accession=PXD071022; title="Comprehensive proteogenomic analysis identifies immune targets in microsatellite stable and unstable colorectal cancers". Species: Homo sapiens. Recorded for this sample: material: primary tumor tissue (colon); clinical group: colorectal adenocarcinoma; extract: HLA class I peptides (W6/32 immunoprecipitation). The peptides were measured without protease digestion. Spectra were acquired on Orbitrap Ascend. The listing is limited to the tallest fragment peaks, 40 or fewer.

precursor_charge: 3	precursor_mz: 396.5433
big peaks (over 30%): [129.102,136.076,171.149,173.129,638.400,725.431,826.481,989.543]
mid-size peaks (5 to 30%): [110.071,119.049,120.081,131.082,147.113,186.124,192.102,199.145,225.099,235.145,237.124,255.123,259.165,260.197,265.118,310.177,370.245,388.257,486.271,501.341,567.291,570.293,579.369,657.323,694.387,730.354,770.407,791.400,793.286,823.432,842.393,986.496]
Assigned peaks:
y1-18 129.102
a2 131.082
immonium Y 136.076
y1 147.113
y3^2 237.124
y2 310.177
y4 570.293
y5 657.323
y6 770.407
First choice: SAMKLSPYYK
Chance of being right: 99%
Modifications: none; Chemical formula: C55H86N12O15S; Error: +2.1 ppm; Intensity explained: 27%; Source protein: Cytoplasmic dynein 1 heavy chain 1 (DYNC1H1, Q14204); Location: 1505-1514; Species: Homo sapiens; Measured neutral mass: 1186.608 Da
Probable second peptide in the scan: VVYTSHLQLK/3 at m/z 396.56, with b2 199.145, y2 260.197, y3 388.257, y4 501.341, y5 638.400, y6 725.431, y7 826.481, y8 989.543